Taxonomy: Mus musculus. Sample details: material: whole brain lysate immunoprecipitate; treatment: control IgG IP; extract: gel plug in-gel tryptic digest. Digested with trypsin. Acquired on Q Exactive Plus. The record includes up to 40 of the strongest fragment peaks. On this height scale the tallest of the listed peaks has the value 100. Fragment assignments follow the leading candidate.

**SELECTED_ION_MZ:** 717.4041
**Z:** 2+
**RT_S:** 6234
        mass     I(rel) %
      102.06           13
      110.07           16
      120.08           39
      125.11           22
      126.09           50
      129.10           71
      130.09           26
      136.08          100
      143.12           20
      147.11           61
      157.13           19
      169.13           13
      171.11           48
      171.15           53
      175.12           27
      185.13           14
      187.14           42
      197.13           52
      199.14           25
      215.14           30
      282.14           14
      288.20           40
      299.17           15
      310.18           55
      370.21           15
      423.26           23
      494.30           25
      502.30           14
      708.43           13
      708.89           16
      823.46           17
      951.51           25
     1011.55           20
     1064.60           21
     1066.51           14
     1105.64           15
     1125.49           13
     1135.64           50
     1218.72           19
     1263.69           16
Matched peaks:
129.10  y1-H2O
130.09  y1-NH3
136.08  imm(Y)
143.12  a1
147.11  y1
157.13  int AL-CO
171.11  b1
185.13  int AL
187.14  int TL-CO
197.13  int TL-H2O
215.14  int TL
282.14  b2-NH3
299.17  b2
310.18  y2
370.21  b3
423.26  y3
494.30  y4
708.43  y6
708.89  precursor-NH3 2+
823.46  y7
951.51  y8
1011.55  b9
1064.60  y9
1135.64  y10
1263.69  y11
Peptide: [+42.0106]-KQALQDTLALYK (probable, 90%)
Mods: acetylation on the N-terminus | Chemical formula: C65H108N16O20 | Calculated monoisotopic mass: 1432.7926 Da | Explained intensity: 68% | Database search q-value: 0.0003 | Protein: Spectrin beta chain, non-erythrocytic 1 (Sptbn1, Q62261) | Protein's organism: Mus musculus | Precursor neutral mass: 1432.794 Da